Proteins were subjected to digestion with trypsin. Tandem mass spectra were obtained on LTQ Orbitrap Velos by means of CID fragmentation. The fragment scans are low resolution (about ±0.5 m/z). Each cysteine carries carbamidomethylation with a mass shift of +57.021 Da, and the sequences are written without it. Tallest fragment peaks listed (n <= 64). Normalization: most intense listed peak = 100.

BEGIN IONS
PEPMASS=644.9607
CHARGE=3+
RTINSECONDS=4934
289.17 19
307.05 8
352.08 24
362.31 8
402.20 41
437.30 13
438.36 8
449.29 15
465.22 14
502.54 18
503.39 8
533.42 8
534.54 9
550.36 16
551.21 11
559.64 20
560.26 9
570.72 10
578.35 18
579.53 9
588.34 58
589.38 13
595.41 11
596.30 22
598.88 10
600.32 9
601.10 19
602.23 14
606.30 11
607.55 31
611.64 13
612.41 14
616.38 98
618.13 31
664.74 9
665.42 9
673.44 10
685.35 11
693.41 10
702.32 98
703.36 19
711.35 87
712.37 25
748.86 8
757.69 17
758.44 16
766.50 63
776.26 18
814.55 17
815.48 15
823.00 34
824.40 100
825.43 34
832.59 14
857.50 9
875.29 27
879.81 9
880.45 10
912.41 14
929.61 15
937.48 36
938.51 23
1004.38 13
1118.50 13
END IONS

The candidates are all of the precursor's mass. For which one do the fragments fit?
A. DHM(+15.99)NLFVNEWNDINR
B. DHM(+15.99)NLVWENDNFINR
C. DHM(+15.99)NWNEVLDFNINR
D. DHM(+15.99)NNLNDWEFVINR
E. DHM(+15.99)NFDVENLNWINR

Which one? E, DHM(+15.99)NFDVENLNWINR.

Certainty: near certain, 99%
Annotated peaks:
| m/z | ion |
|---|---|
| 289.17 | y2 +NR |
| 402.20 | y3 +I |
| 588.34 | y4 +W |
| 702.32 | y5 +N |
| 815.48 | y6 +L |
| 929.61 | y7 +N |
| 465.22 | y7(2+) |
| 776.26 | b6 |
| 875.29 | b7 +V |
| 1004.38 | b8 +E |
| 1118.50 | b9 +N |
| 559.64 | b9(2+) |
| 616.38 | b10(2+) +L |
| 673.44 | b11(2+) +N |
| 766.50 | b12(2+) +W |
| 823.00 | b13(2+) +I |
| 879.81 | b14(2+) +N |
| 685.35 | y5-NH3 |
| 912.41 | y7-NH3 |
| 589.38 | y4 iso1 |
| 703.36 | y5 iso1 |